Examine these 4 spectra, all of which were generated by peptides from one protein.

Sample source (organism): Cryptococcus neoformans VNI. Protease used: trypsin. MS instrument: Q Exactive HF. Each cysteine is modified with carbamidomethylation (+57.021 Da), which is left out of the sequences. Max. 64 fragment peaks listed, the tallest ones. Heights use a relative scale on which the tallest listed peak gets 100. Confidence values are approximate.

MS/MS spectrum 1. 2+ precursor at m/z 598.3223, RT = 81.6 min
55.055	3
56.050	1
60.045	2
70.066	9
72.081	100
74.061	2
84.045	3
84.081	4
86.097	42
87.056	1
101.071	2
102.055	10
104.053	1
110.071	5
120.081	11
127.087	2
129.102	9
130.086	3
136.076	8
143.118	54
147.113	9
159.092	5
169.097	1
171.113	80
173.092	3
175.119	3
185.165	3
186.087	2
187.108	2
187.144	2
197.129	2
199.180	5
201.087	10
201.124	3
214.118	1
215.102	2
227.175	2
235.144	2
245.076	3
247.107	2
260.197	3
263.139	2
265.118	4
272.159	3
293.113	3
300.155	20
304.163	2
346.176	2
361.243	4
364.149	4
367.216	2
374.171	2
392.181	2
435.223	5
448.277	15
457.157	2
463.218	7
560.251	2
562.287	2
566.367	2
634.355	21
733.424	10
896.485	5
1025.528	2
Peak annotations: imm S at 60.045 | imm V at 72.081 | imm T at 74.061 | imm E-H2O at 84.045 | imm K-NH3 at 84.081 | imm L/I at 86.097 | imm E at 102.055 | y1-H2O at 129.102 | y1-NH3 at 130.086 | imm Y at 136.076 | a2 at 143.118 | y1 at 147.113 | imm W at 159.092 | b2 at 171.113 | internal-AE-CO at 173.092 | internal-AE at 201.087 | internal-YV-CO at 235.144 | y2 at 260.197 | internal-YV at 263.139 | internal-EY-CO at 265.118 | a3 at 272.159 | internal-EY at 293.113 | b3 at 300.155 | y3 at 361.243 | internal-AEY at 364.149 | y6++ at 367.216 | internal-EYV-H2O at 374.171 | internal-EYV at 392.181 | a4 at 435.223 | y4 at 448.277 | b4 at 463.218 | b5 at 562.287 | y5 at 634.355 | y6 at 733.424 | y7 at 896.485 | y8 at 1025.528
What it could be:
- VAEYVWSTLK [high, 99%]

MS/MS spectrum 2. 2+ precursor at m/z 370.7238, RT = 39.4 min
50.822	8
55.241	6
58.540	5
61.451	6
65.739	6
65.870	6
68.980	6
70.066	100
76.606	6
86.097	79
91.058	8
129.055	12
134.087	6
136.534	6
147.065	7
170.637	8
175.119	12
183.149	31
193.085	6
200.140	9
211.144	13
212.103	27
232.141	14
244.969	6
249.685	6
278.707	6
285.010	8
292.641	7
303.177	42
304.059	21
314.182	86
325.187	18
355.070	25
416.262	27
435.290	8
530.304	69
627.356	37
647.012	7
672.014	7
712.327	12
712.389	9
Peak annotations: imm P at 70.066 | imm L/I at 86.097 | y1 at 175.119 | a2 at 183.149 | b2 at 211.144 | internal-PN at 212.103 | y2 at 232.141 | y3 at 303.177 | y6++ at 314.182 | b3 at 325.187 | y4 at 416.262 | y5 at 530.304 | y6 at 627.356
What it could be:
- LPNIAGR [high, 99%]

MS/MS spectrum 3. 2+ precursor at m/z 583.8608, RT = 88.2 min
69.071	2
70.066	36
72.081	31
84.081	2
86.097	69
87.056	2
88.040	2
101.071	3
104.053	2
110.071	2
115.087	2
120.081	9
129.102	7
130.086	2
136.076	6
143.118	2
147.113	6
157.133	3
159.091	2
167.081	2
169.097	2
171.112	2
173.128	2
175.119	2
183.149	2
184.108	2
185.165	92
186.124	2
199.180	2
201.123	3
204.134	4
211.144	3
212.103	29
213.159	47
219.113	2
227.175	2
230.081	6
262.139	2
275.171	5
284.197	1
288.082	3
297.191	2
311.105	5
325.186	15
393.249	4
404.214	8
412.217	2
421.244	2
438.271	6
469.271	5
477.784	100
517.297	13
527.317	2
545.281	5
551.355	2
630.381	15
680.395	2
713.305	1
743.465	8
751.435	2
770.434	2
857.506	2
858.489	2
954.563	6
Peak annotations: imm P at 70.066 | imm V at 72.081 | imm K-NH3 at 84.081 | imm L/I at 86.097 | imm N at 87.056 | y1-H2O at 129.102 | y1-NH3 at 130.086 | y1 at 147.113 | internal-PN-CO at 184.108 | a2 at 185.165 | y2-H2O at 186.124 | internal-IL-CO at 199.180 | y2 at 204.134 | internal-PN at 212.103 | b2 at 213.159 | internal-IL at 227.175 | y3 at 275.171 | internal-PNI at 325.186 | y4 at 404.214 | internal-PNIL at 438.271 | y9-NH3++ at 469.271 | y9++ at 477.784 | y5 at 517.297 | y10++ at 527.317 | internal-PNILL at 551.355 | y6 at 630.381 | internal-PNILLE at 680.395 | y7 at 743.465 | y8 at 857.506 | y9 at 954.563
What it could be:
- IVPNILLEAGK [high, 99%]

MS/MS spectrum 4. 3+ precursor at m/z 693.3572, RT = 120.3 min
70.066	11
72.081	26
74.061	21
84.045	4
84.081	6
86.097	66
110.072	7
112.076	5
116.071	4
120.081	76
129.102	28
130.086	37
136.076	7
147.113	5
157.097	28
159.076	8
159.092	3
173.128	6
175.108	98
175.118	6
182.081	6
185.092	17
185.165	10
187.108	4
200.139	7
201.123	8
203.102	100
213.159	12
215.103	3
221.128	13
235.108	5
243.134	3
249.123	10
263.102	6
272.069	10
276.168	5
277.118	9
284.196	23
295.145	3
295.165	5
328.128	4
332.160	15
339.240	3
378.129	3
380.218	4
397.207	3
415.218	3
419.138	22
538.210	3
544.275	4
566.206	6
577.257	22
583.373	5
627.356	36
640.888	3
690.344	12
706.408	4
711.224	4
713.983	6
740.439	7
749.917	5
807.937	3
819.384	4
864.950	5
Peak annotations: imm P at 70.066 | a1 at 74.061 | imm K-NH3 at 84.081 | imm L/I at 86.097 | imm F at 120.081 | a2 at 175.108 | y1 at 175.118 | b2-H2O at 185.092 | internal-AK at 200.139 | b2 at 203.102 | internal-TF-CO at 221.128 | internal-FD-CO at 235.108 | internal-TF at 249.123 | internal-FD at 263.102 | b3-H2O at 332.160 | internal-KLP at 339.240 | internal-FDD at 378.129 | y11++ at 583.373 | y6 at 627.356 | y12++ at 640.888 | y13++ at 706.408 | y7 at 740.439 | y14++ at 749.917 | y16++ at 864.950
What it could be:
- TTFDDSMDLIAKLPNIAGR [high, 99%]

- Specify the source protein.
  Citrate synthase (CNAG_00061, J9VHV5).

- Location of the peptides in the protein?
  TTFDDSMDLIAKLPNIAGR (197-215), LPNIAGR (209-215), VAEYVWSTLK (328-337), IVPNILLEAGK (383-393).

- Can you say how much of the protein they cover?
  The peptides cover 40 of the 464 residues, i.e. 9%.